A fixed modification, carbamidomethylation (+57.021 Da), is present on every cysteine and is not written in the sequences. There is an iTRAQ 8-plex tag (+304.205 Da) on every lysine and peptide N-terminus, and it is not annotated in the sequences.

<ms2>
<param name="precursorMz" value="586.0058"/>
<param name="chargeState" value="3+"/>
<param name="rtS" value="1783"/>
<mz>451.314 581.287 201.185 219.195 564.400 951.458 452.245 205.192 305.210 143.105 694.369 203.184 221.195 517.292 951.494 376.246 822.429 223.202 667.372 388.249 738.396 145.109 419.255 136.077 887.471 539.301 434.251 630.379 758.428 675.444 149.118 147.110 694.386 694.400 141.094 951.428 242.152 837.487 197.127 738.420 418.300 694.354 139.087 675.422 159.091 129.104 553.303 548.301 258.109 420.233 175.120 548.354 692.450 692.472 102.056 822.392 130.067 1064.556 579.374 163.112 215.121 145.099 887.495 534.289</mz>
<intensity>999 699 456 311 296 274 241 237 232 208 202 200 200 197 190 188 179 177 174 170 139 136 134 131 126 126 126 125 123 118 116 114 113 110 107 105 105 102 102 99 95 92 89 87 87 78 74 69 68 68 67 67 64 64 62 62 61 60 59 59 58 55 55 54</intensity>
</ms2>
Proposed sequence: M(ox)EIQEIQLK
Confidence: moderate, 75%
Other possibilities: M(ox)ELQEIQLK, very low, 25%
The sequence fits with Ile and with Leu.
Precursor neutral mass: 1754.996 Da
Annotation for the first candidate:
| m/z | ion |
|---|---|
| 451.314 | y1 |
| 581.287 | b2 |
| 564.400 | y2 |
| 951.458 | b5 |
| 452.245 | b1 |
| 305.210 | intact tag |
| 694.369 | b3 |
| 517.292 | b2-CH4SO |
| 822.429 | b4 |
| 887.471 | b5-CH4SO |
| 758.428 | b4-CH4SO |
| 675.422 | y3-NH3 |
| 692.450 | y3 |
| 1064.556 | b6 |

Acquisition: The sample comes from Felis catus. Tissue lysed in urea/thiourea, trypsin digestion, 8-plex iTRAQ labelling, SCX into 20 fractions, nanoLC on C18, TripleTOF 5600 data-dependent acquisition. Sample conditions: time: 7 days post-infection. The sample was digested using trypsin. Instrument used: TripleTOF 5600.